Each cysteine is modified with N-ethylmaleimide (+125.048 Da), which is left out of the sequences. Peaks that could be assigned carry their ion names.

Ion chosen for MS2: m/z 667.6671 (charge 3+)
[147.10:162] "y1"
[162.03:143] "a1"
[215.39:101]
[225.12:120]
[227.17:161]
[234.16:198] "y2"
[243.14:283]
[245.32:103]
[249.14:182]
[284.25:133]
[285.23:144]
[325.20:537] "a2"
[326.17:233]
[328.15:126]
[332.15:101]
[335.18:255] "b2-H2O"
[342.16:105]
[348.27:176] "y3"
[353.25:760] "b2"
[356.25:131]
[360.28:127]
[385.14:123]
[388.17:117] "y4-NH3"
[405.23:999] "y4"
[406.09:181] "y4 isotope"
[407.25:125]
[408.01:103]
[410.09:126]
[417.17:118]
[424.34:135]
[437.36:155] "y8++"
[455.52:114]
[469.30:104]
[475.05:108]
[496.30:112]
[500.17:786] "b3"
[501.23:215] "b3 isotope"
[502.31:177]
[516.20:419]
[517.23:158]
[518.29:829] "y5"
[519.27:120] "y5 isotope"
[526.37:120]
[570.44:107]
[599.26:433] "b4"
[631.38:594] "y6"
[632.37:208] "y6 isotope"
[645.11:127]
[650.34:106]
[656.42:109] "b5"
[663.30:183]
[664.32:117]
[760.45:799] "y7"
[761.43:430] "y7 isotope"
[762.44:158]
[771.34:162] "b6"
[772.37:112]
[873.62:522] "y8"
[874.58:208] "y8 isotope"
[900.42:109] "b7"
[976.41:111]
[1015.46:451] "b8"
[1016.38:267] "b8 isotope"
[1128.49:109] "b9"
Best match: (ac)-FYFVGDEDLLEIIGNSK - very likely
PTMs: acetylation on the N-terminus
Calculated monoisotopic mass: 1999.9779 Da
Error: +0.8 ppm
Share of listed intensity explained: 66%
Bond coverage: 15 of 16
Neutral mass: 1999.979 Da

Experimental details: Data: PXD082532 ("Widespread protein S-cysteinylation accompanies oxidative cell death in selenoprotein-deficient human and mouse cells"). Species listed for the study: Homo sapiens and Mus musculus. In situ TCA precipitation, lysis with NEM thiol blocking, acetone re-precipitation, in-gel trypsin digestion; C18 nanoLC 130-min gradient, Orbitrap Fusion Lumos with FAIMS (-40/-55/-70 V), DDA with HCD and ion-trap MS2. Sample conditions: extract: in-gel tryptic digest. The protease used was trypsin. Mass spectrometer: Orbitrap Fusion Lumos. Fragmentation method: HCD. Fragment m/z values are accurate only to about 0.5.